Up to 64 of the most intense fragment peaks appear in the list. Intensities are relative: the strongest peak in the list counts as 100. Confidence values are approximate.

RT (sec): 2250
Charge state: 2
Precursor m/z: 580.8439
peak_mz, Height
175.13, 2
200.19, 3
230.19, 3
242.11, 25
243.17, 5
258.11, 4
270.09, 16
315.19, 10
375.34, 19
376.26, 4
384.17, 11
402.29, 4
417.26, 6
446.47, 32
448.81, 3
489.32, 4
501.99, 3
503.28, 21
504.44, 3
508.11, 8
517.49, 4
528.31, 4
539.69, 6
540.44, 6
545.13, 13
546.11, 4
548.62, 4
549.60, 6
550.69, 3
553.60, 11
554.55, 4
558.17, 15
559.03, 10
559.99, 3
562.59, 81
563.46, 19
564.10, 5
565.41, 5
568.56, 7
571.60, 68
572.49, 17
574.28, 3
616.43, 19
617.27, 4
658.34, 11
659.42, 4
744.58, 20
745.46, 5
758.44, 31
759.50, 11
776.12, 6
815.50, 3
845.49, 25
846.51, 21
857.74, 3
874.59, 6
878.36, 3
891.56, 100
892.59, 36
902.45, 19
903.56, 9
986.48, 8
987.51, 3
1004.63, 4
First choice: [+57.0215]-VIFQLKAER
Confidence in the match: fair
Precursor neutral mass: 1159.673 Da
What each peak is:
| m/z | ion |
|---|---|
| 891.56 | y7 |
| 571.60 | parent-H2O++ |
| 892.59 | y7 isotope |
| 446.47 | y7++ |
| 242.11 | a2 |
| 503.28 | y4 |
| 744.58 | y6 |
| 375.34 | y3 |
| 616.43 | y5 |
| 270.09 | b2 |
| 545.13 | b4 |
| 658.34 | b5 |
| 986.48 | b8 |
| 417.26 | b3 |
| 874.59 | y7-NH3 |
| 745.46 | y6 isotope |
| 546.11 | b4 isotope |
| 659.42 | b5 isotope |
| 528.31 | b4-NH3 |
| 617.27 | y5 isotope |
| 376.26 | y3 isotope |
| 1004.63 | y8 |
| 504.44 | y4 isotope |
| 175.13 | y1 |

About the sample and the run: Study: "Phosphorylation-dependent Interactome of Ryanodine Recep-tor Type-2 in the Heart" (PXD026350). This sample is of Mus musculus origin. Experimental condition: material: heart ventricle lysate; treatment: anti-RyR2 antibody. Proteins were proteolysed with trypsin. The instrument was LTQ Orbitrap Discovery, and the fragmentation method was CID. Fragment tolerance: 0.5 m/z.